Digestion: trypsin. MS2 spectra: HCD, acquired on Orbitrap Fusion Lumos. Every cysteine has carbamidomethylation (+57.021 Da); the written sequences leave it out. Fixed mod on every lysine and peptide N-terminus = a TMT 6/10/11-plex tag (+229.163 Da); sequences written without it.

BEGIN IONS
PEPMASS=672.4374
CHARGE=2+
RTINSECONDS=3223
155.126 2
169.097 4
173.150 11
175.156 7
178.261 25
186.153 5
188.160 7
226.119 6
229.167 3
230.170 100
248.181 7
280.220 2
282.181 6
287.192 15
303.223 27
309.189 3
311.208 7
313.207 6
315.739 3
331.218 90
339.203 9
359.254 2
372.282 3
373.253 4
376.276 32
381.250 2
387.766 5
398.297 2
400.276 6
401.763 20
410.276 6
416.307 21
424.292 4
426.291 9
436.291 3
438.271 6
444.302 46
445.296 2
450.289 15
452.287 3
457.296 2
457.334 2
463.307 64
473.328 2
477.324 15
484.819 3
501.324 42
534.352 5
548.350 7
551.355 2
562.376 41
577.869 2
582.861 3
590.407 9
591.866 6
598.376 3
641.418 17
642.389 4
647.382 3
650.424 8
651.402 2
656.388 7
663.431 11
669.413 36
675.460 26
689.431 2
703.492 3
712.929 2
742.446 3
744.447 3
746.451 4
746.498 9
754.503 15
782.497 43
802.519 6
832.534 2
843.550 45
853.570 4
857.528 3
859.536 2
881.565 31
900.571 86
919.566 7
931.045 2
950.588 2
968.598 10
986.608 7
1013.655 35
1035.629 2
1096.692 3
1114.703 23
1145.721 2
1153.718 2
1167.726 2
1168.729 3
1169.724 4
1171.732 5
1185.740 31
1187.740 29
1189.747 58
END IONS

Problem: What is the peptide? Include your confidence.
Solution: TIGPALVSK
Conf.: 99%

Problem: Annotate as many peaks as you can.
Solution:
169.097  int PA
226.119  int GPA
230.170  intact tag
282.181  int PAL
303.223  a1
331.218  b1
339.203  int IGPA
376.276  y1
381.250  int PALV
416.307  a2
426.291  b2-18
444.302  b2
445.296  y2-18
463.307  y2
473.328  a3
501.324  b3
562.376  y3
598.376  b4
641.418  a5
651.402  b5-18
663.431  prec-18(2+)
669.413  b5
675.460  y4
746.498  y5
754.503  a6
782.497  b6
843.550  y6
853.570  a7
881.565  b7
900.571  y7
950.588  b8-18
968.598  b8
1013.655  y8

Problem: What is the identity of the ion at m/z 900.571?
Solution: mz=900.571; ion=y7; description=the last 7 residues (GPALVSK), charge 1+

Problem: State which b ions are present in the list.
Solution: b1, b2, b3, b4, b5, b6, b7 and b8.